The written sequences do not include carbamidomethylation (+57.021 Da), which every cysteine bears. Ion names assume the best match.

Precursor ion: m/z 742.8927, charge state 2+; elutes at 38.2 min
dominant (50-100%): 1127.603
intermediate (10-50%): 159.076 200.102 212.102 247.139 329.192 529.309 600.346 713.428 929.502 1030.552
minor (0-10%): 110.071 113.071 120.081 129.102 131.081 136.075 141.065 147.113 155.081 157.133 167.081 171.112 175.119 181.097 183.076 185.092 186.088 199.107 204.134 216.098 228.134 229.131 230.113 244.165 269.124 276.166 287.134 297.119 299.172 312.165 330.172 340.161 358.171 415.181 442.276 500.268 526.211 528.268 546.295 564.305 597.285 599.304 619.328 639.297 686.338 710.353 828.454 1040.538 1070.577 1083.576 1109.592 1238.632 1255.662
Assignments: none made
Best candidate: unidentified
Measured neutral mass: 1483.771 Da

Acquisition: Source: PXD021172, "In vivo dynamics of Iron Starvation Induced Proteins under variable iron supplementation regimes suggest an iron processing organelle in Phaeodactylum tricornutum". This one is from Phaeodactylum tricornutum. The sample: material: cells. The protease used was trypsin. The instrument in this experiment was Q Exactive Plus.